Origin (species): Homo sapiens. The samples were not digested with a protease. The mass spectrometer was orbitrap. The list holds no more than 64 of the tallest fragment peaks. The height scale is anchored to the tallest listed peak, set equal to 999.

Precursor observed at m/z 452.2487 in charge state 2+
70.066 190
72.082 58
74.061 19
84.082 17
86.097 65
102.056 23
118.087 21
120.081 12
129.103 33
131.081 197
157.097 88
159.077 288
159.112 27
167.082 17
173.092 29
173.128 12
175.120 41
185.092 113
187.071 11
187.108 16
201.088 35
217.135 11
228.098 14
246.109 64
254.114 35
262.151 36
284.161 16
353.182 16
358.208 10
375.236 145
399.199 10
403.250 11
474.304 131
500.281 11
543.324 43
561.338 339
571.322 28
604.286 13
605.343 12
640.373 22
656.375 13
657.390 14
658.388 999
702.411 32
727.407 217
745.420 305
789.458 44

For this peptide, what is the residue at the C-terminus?
Arginine, R.

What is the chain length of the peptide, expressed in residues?
Residue count: 9.

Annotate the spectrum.
658.39 y6 | 561.34 y5 | 745.42 y7 | 159.08 b2 | 727.41 y7-H2O | 131.08 a2 | 70.07 immonium P | 375.24 y3 | 474.30 y4 | 185.09 SP internal | 157.10 SP-CO internal | 86.10 immonium L/I | 246.11 b3 | 72.08 immonium V | 543.32 y5-H2O | 175.12 y1 | 262.15 y2 | 159.11 SV-CO internal | 640.37 y6-H2O | 167.08 SP-H2O internal | 187.11 SV internal | 284.16 PSV internal | 228.10 b3-H2O | 358.21 y3-NH3

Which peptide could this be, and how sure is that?
#1 SASPSVISR (0.99)

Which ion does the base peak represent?
For m/z 658.388, the assignment is y6: the last 6 residues (PSVISR), charge 1+.